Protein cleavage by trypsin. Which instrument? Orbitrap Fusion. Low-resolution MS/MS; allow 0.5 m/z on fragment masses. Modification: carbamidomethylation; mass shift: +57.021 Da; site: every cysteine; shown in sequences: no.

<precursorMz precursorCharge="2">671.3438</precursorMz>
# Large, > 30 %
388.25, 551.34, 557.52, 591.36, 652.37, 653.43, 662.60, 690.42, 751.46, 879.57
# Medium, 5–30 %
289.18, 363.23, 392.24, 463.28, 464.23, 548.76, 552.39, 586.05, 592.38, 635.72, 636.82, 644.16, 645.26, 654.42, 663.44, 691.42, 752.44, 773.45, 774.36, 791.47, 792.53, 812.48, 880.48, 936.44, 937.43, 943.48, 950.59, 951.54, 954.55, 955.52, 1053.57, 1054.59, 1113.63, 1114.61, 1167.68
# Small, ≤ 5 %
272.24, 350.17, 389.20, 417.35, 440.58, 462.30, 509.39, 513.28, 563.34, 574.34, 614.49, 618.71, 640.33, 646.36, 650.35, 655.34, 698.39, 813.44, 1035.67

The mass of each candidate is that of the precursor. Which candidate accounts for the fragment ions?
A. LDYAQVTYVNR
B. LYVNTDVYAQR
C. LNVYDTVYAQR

A, LDYAQVTYVNR. The matched b and y ions number 19 for A, 5 for B and 5 for C.

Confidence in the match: 99%
Annotated peaks: y2-NH3 = 272.24, y2 = 289.18, y3 = 388.25, y3+i = 389.20, b3 = 392.24, b4 = 463.28, y4 = 551.34, y4+i = 552.39, y9^2 = 557.52, a5 = 563.34, b5-NH3 = 574.34, b5 = 591.36, b5+i = 592.38, y5 = 652.37, y5+i = 653.43, p-H2O^2 = 662.60, b6 = 690.42, b6+i = 691.42, y6 = 751.46, y6+i = 752.44, b7-H2O = 773.45, b7 = 791.47, b7+i = 792.53, y7 = 879.57, y7+i = 880.48, b8-H2O = 936.44, y8 = 950.59, y8+i = 951.54, b8 = 954.55, b8+i = 955.52, b9-H2O = 1035.67, b9 = 1053.57, b9+i = 1054.59, y9 = 1113.63, b10 = 1167.68